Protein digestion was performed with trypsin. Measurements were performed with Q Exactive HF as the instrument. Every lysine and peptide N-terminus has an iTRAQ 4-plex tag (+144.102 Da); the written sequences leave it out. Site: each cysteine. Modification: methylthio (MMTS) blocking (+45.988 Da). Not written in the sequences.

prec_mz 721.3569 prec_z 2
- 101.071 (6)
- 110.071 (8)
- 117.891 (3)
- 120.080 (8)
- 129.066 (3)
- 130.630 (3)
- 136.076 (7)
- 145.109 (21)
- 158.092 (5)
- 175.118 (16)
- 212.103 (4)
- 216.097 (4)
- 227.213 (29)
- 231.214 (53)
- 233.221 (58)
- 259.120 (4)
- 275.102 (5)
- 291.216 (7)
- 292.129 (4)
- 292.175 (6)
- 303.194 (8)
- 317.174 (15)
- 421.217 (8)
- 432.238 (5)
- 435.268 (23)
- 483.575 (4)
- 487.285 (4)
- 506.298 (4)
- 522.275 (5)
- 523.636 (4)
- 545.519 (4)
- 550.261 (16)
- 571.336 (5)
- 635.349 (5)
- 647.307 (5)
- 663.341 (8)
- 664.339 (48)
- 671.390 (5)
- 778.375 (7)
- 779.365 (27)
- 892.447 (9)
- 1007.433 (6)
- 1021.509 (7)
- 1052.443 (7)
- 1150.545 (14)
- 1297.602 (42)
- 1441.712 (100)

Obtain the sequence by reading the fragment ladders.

The precursor, m/z 721.3569 with charge state 2+, has neutral mass 1440.699 Da.

We read the y series from the C-terminus, starting from water plus a proton (19.018):
y1 175.118: +156.100 = R
y3 435.268: +260.150 = a gap that may be F + L/I (this step gives no order)
y5 664.339: +229.071 = a gap that may be D + N (this step gives no order)
y6 779.365: +115.026 = a mass that would fit D
y7 892.447: +113.082 = L/I
y8 1021.509: +129.062 = E
y9 1150.545: +129.036 = E
Delta mass, final y ion to intact peptide (MH+): 291.16 = F with the terminal +144.10

b series | from N-terminus | start H+ (1.007):
b1 292.175: +291.168 = F with the terminal +144.10
b2 421.217: +129.042 = E
b3 550.261: +129.044 = E
b4 663.341: +113.080 = L/I
b5 778.375: +115.034 = a mass that would fit D
b7 1007.433: +229.058 = a gap that may be D + N (this step gives no order)
Interval from the last b ion to the full peptide (MH+ less H2O): 416.26 = a gap of unknown composition

Putting the steps together: FEEL(115.034 Da)(229.058 Da)(260.150 Da)R. This is not a full sequence. Read L as L or I.

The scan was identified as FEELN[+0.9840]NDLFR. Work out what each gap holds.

N[+0.9840] accounts for the 115.034 gap (calc. 115.027).
ND accounts for the 229.058 gap (calc. 229.070).
LF accounts for the 260.150 gap (calc. 260.152).
Calculated mass 1440.701 Da; observed 1440.699 Da.

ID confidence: almost certain, 99%
Peak annotations: 175.118 (y1); 435.268 (y3); 664.339 (y5); 779.365 (y6); 892.447 (y7); 1021.509 (y8); 1150.545 (y9); 292.175 (b1); 421.217 (b2); 550.261 (b3); 663.341 (b4); 778.375 (b5); 1007.433 (b7); 158.092 (y1-NH3); 647.307 (y5-NH3); 522.275 (a3); 635.349 (a4); 1441.712 (prec); 120.080 (imm F); 145.109 (tag ion)